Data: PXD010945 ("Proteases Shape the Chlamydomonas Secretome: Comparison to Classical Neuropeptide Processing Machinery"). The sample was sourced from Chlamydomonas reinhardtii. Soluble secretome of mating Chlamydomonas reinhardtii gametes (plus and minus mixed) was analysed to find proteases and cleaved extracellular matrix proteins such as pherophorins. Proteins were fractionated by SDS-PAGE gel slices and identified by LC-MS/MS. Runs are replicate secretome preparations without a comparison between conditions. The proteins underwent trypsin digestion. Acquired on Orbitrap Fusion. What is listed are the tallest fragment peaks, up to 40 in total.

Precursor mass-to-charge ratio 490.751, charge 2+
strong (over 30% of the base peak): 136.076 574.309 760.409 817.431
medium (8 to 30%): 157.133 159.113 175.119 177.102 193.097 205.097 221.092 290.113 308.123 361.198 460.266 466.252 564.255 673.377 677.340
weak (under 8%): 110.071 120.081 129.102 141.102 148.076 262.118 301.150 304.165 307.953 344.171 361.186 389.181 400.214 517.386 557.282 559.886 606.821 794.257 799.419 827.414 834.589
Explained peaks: 175.119 is y1 +R | 361.198 is y2 +W | 460.266 is y3 +V | 574.309 is y4 +N | 673.377 is y5 +V | 760.409 is y6 +S | 817.431 is y7 +G | 221.092 is b2 +YG | 308.123 is b3 +S | 344.171 is y2-NH3 | 557.282 is y4-NH3 | 799.419 is y7-H2O | 400.214 is y7-H2O^2+ | 290.113 is b3-H2O | 389.181 is b4-H2O | 193.097 is a2 | 301.150 is internal SVN | 136.076 is imm Y
First choice: YGSVNVWR, 99%
Mods: none
Elemental formula: C45H65N13O12
Calculated mass: 979.4876 Da
Matched intensity: 74%
Backbone bonds with an ion: 7 of 7
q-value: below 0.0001
Source protein: Serine/threonine-protein phosphatase (CHLRE_12g494900v5, A8JDN1)
Neutral mass: 979.487 Da